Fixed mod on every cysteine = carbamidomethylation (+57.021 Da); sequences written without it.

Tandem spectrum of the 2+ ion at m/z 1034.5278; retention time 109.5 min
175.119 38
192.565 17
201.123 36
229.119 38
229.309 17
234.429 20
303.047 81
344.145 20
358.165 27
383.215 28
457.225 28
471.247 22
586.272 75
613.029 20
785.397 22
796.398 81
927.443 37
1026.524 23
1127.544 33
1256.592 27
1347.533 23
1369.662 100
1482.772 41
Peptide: DLDLEILETVMGQLDAHR, 0.99
Modified residues: none | Chemical formula: C88H146N24O31S | Calculated monoisotopic mass: 2067.0307 Da | Intensity explained: 73% | Observed mass: 2067.041 Da | Termini: one end was not made by the enzyme
What each peak is:
  175.12 y1
  201.12 a2
  229.12 b2
  344.15 b3
  383.22 y3
  457.23 b4
  471.25 int LDLE
  586.27 b5
  796.40 y7
  927.44 y8
  1026.52 y9
  1127.54 y10
  1256.59 y11
  1369.66 y12
  1482.77 y13

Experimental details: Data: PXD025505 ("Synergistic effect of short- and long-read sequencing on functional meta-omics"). Conditions of this sample: organism: human gut metagenome; material: feces; clinical group: healthy; extract: protein fraction from sequential DNA/RNA/protein extraction, in-gel tryptic digest. The proteins had been digested by trypsin. Acquired on Q Exactive HF.